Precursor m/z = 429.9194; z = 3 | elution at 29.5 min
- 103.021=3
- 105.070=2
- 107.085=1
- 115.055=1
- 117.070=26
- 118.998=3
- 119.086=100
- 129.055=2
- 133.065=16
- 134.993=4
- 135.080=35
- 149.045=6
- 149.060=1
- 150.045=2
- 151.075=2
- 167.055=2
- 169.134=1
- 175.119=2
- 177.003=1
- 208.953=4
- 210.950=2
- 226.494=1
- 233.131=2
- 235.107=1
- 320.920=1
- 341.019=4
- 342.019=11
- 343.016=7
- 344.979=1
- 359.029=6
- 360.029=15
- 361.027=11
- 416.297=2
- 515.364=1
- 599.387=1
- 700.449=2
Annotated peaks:
* 175.119 = y1
* 416.297 = y3
* 515.364 = y4
* 700.449 = y6
* 233.131 = a2
ID: M[+15.9949]ILDVNAVLKR
Est. probability: 0.90
Formula: C56H102N16O16S
Theoretical neutral mass: 1286.7380 Da
Precursor mass error: -1.3 ppm
Bond coverage: 4 of 10
Source protein: Protein DIA2 (DIA2, Q08496)
Location: 605-615
Species: Saccharomyces cerevisiae
Precursor neutral mass: 1286.736 Da

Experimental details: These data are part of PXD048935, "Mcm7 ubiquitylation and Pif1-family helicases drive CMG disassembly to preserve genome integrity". The sample originates from Saccharomyces cerevisiae. Conditions of this sample: strain: W303 background; material: cell extract immunoprecipitate; time: mid S-phase; extract: IgG immunoprecipitation, gel lane cut into 40 slices. For digestion, trypsin was used. The mass spectrometer was Orbitrap Exploris 480.